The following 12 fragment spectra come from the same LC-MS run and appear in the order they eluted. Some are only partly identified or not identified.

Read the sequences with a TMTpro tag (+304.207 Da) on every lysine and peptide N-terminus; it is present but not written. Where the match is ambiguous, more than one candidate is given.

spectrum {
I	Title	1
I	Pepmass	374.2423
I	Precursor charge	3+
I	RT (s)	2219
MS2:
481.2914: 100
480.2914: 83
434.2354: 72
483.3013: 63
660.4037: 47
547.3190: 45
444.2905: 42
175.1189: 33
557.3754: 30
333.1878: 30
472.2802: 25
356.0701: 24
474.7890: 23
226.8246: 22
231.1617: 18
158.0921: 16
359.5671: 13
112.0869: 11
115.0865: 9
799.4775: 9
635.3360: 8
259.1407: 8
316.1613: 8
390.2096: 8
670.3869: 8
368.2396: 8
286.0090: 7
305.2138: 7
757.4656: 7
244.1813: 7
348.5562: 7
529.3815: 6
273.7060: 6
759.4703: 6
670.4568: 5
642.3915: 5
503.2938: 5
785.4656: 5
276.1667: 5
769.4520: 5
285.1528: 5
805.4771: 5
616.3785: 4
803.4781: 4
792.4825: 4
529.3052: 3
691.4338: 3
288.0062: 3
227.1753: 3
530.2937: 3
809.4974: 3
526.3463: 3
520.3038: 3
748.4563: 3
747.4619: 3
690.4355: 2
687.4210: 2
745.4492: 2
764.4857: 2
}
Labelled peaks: 175.1189 y1 +R | 276.1667 y2 +T | 333.1878 y3 +G | 434.2354 y4 +T | 547.3190 y5 +L | 660.4037 y6 +L | 231.1617 b1(2+) +R | 158.0921 y1-NH3 | 259.1407 y2-NH3 | 316.1613 y3-NH3 | 529.3052 y5-H2O | 530.2937 y5-NH3 | 642.3915 y6-H2O | 557.3754 b2-NH3 | 670.4568 b3-NH3 | 368.2396 precursor-H2O(3+) | 112.0869 R-NH3 immonium | 305.2138 intact tag
Peptide call: RLLTGTR [almost certain, 99%]
Cleavages seen: 6 of 6

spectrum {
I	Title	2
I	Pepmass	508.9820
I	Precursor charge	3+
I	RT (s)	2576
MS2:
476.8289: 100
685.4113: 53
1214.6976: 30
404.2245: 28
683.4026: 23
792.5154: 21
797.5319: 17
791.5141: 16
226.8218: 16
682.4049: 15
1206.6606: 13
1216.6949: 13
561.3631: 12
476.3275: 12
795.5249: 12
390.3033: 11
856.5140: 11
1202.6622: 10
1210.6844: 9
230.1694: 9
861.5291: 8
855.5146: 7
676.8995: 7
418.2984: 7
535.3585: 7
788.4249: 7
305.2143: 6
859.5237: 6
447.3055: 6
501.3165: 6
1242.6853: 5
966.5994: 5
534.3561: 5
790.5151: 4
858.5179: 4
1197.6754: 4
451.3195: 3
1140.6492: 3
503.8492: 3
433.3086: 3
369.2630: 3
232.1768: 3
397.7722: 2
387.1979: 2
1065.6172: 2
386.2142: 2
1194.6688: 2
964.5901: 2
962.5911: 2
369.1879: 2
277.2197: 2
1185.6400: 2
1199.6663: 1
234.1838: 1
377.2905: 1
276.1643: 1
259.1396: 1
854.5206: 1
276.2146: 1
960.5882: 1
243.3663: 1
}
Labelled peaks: 276.1643 y2 +TR | 404.2245 y3 +Q | 788.4249 y7 | 369.2630 b1(2+) +K | 397.7722 b2(2+) +G | 447.3055 b3(2+) +V | 503.8492 b4(2+) +L | 561.3631 b5(2+) +D | 259.1396 y2-NH3 | 386.2142 y3-H2O | 387.1979 y3-NH3 | 305.2143 intact tag
Peptide call: KGVLDQTR [highly likely, 85%]
Cleavages seen: 6 of 7

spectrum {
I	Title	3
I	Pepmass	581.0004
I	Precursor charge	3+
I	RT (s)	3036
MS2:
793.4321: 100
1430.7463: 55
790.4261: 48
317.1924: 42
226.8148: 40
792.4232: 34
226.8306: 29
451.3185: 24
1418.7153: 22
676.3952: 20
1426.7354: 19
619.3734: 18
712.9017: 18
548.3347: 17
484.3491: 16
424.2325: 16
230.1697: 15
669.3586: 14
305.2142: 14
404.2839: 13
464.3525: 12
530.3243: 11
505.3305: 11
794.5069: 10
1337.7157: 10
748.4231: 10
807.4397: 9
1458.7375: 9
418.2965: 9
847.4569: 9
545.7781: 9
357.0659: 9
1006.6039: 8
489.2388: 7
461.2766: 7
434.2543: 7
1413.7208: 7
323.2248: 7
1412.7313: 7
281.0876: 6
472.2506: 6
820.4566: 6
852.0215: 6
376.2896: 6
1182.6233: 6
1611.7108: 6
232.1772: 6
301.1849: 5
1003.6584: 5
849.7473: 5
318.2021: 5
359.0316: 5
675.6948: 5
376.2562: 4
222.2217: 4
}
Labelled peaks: 317.1924 y3 +AAR | 489.2388 y5 +GD | 461.2766 y6(2+) +K | 1337.7157 y9 +TWE | 669.3586 y9(2+) | 404.2839 b1 +V | 505.3305 b2 +T | 820.4566 b4 +WE | 712.9017 b7(2+) +KGD | 748.4231 b8(2+) +A | 376.2896 a1 | 305.2142 intact tag
Peptide call: VTWEKGDAAR [highly likely, 85%]
Cleavages seen: 6 of 9

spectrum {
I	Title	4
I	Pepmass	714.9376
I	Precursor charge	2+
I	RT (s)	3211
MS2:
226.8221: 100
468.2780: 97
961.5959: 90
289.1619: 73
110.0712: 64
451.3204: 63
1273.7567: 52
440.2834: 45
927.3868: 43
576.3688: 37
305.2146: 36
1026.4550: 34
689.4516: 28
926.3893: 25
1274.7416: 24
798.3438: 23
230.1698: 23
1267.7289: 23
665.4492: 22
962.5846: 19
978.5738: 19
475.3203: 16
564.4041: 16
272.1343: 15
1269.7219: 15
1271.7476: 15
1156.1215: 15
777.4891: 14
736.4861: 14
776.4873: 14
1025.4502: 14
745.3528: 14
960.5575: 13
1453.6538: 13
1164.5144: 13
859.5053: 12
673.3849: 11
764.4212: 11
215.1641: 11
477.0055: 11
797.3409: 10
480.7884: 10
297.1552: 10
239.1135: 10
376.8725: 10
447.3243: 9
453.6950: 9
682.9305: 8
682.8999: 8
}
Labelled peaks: 451.3204 y1 +K | 564.4041 y2 +I | 665.4492 y3 +T | 736.4861 y4 +A | 961.5959 y6 +PQ | 468.2780 b1 +Y | 764.4212 b4 +PQA | 960.5575 b6-H2O | 440.2834 a1 | 297.1552 PQA internal | 305.2146 intact tag
Peptide call: YPQATIK [highly likely, 85%]
Cleavages seen: 5 of 6
Likely also present: GITISTTHVEYETDNR (3+), giving 289.1619 y2 | 475.3203 b2 | 576.3688 b3 | 689.4516 b4 | 776.4873 b5 | 797.3409 y6 | 926.3893 y7 | 978.5738 b7 | 1025.4502 y8

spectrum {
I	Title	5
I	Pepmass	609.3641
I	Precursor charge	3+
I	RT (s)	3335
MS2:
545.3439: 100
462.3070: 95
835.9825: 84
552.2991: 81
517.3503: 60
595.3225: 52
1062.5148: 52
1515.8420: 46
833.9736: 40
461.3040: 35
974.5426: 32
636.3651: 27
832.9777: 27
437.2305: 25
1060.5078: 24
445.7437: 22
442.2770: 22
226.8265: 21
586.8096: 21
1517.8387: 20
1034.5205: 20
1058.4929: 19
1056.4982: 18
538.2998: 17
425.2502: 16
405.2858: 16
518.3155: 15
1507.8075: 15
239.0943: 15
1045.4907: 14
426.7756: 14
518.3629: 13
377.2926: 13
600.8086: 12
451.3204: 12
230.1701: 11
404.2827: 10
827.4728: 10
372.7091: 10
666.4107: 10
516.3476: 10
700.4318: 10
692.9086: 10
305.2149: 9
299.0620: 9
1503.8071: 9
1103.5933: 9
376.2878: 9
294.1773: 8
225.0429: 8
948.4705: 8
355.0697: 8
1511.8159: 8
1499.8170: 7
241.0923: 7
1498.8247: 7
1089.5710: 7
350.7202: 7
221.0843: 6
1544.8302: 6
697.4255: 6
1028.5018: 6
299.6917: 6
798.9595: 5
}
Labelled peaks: 442.2770 y4 | 974.5426 y8 | 1089.5710 y9 +D | 426.7756 b2(2+) +KD | 636.3651 b5(2+) +YQQ | 692.9086 b6(2+) +L | 425.2502 y4-NH3 | 305.2149 intact tag
Peptide call: KDYQQLPGLR [more likely than not, 65%]

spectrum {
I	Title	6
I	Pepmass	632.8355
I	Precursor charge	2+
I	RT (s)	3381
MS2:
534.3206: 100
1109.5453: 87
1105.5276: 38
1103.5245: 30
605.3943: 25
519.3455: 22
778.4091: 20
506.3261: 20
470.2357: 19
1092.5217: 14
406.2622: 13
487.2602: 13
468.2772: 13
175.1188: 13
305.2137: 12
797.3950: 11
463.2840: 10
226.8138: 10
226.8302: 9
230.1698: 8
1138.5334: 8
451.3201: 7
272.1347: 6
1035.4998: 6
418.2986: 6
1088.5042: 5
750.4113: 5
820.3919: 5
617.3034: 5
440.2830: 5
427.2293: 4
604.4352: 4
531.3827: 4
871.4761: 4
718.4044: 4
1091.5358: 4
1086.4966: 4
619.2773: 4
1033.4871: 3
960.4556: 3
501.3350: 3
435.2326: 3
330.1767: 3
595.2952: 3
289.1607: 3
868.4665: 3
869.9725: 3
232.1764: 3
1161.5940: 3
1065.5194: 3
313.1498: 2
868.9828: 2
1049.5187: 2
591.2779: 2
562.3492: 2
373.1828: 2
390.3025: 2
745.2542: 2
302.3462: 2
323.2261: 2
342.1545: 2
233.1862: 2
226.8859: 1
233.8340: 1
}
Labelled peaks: none made
Peptide call: not identified

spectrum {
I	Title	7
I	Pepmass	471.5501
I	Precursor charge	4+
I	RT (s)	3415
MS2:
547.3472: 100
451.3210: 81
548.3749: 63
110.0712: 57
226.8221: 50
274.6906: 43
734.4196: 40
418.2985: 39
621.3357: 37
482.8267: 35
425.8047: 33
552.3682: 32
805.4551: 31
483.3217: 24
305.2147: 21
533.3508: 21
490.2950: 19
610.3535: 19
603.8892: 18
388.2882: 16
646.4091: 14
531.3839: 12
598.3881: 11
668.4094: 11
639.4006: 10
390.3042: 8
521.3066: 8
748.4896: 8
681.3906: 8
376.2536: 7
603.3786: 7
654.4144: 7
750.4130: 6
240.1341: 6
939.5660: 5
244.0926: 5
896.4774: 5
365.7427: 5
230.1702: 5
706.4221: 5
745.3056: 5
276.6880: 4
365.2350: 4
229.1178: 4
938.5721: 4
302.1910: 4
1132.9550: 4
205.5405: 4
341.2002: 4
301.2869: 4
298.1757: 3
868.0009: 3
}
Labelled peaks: 451.3210 y1 +K | 548.3749 y2 +P | 274.6906 y2(2+) | 418.2985 b1 +I | 425.8047 b2(2+) +K | 482.8267 b3(2+) +N | 547.3472 b4(2+) +E | 603.8892 b5(2+) +L | 668.4094 b6(2+) +E | 390.3042 a1 | 244.0926 NE internal | 305.2147 intact tag
Peptide call: IKNELEPK [highly likely, 95%]
Cleavages seen: 7 of 7

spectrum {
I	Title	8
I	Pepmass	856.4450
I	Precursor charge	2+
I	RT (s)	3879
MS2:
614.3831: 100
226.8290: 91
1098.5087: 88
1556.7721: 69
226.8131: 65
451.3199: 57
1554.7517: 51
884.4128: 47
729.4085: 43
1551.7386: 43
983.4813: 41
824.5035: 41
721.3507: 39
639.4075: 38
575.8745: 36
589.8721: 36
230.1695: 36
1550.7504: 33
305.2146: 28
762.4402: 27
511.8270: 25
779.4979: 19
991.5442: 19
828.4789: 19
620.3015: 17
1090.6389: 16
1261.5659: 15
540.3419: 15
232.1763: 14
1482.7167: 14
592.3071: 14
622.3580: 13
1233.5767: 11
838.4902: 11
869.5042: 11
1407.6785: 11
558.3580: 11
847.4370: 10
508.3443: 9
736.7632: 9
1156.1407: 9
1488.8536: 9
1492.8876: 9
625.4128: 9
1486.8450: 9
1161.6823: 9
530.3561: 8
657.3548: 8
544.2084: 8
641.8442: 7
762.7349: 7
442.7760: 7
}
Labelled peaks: none made
Peptide call: no confident match

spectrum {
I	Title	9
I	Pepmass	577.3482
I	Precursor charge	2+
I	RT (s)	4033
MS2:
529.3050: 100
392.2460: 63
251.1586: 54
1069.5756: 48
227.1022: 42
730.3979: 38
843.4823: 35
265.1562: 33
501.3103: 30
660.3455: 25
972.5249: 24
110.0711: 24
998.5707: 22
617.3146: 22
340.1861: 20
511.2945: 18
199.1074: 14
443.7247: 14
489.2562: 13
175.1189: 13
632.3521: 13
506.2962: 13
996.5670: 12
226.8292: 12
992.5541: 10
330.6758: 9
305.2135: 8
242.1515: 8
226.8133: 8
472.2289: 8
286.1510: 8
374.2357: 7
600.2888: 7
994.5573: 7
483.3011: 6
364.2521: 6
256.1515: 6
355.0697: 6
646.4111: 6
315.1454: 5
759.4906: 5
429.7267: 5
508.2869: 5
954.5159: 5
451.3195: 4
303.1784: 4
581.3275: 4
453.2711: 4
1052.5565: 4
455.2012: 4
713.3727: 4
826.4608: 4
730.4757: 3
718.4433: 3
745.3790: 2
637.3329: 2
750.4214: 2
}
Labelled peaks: 175.1189 y1 +R | 508.2869 y4 +LYG | 637.3329 y5 +E | 750.4214 y6 +L | 646.4111 b3 +VLE | 759.4906 b4 +L | 305.2135 intact tag
Peptide call: VLELYGR [more likely than not, 75%]
Likely also present: SHMPEILQWQR (3+), giving 303.1784 y2 | 489.2562 y3 | 529.3050 b2 | 617.3146 y4 | 660.3455 b3 | 730.3979 y5 | 843.4823 y6 | 972.5249 y7 | 1069.5756 y8

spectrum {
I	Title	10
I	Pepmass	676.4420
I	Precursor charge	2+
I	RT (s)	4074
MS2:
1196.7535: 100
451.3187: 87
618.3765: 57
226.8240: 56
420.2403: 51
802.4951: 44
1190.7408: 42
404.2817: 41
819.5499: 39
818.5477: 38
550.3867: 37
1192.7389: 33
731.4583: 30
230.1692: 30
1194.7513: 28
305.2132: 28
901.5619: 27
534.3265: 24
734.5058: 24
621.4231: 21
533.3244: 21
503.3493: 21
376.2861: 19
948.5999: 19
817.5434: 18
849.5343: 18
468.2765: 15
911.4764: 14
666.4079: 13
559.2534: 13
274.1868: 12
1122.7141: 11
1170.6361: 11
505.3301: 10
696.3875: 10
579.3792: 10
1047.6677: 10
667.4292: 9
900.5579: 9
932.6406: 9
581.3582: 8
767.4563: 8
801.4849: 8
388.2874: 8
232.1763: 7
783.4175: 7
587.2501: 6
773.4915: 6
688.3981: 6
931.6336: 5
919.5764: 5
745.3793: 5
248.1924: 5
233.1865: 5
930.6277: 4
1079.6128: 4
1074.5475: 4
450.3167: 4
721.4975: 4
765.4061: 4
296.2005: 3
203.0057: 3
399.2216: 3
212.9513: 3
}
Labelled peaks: 451.3187 y1 +K | 550.3867 y2 +V | 621.4231 y3 +A | 734.5058 y4 +I | 849.5343 y5 +D | 948.5999 y6 +V | 404.2817 b1 +V | 503.3493 b2 +V | 618.3765 b3 +D | 731.4583 b4 +I | 802.4951 b5 +A | 901.5619 b6 +V | 376.2861 a1 | 667.4292 precursor-H2O(2+) | 399.2216 VDIA internal | 305.2132 intact tag
Peptide call: VVDIAVK [highly likely, 95%]
Cleavages seen: 6 of 6

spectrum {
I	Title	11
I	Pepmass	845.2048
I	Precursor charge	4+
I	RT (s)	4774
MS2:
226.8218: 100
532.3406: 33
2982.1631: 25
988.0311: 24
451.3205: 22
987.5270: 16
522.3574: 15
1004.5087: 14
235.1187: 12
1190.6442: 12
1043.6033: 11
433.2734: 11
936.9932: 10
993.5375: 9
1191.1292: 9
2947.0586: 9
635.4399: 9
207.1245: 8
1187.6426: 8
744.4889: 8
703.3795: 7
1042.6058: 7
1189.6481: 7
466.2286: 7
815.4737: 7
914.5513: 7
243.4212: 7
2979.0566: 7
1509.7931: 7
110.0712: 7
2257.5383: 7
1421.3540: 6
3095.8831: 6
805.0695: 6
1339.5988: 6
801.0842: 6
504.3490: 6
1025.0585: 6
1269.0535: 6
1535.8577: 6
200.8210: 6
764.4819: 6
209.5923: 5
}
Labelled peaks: 451.3205 y1 +K | 522.3574 y2 +A | 635.4399 y3 +L | 764.4819 y4 +E | 433.2734 b1 +Q | 532.3406 b2 +V | 815.4737 b4 +PW | 914.5513 b5 +V | 1042.6058 b6 +Q | 703.3795 b9(2+) +PHE | 504.3490 a2 | 466.2286 PPVGD internal | 110.0712 H immonium
Peptide call: QVPWVQPHEPPVGDIHSGYWELAK [about even, 60%]; or QVPWVQPHEPPVGDIHSGYWEIAK [less likely, 30%]
I/L variants: identical fragment masses.

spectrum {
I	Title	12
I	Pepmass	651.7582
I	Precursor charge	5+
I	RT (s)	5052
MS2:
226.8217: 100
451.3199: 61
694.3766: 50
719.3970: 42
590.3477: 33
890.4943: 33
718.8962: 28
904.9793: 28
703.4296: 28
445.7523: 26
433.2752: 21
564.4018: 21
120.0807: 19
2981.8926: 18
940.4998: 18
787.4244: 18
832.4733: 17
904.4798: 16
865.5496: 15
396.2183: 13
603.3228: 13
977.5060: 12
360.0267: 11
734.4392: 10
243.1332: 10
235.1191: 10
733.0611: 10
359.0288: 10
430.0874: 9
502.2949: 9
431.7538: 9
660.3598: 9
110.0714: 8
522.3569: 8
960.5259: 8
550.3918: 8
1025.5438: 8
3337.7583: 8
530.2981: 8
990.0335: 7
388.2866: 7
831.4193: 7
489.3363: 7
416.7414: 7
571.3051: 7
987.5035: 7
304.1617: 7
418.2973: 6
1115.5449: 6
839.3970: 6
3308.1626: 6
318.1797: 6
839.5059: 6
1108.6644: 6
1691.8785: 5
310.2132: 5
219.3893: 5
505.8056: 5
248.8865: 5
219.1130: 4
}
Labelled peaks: 718.8962 y12(2+) | 787.4244 y13(2+) +H | 904.4798 y15(2+) +PH | 603.3228 y15(3+) | 418.2973 b1 +L | 590.3477 b3 +GD | 703.4296 b4 +L | 832.4733 b5 +E | 960.5259 b6 +Q | 318.1797 VFA internal | 110.0714 H immonium | 120.0807 F immonium | 719.3970 y12(2+) iso1 | 904.9793 y15(2+) iso1
Peptide call: LGDLEQVFAVAPHHPLALEEEPLNRR [highly likely, 90%]
Cleavages seen: 8 of 25

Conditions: Digestion of the proteins employed trypsin. The data come from Orbitrap Fusion Lumos.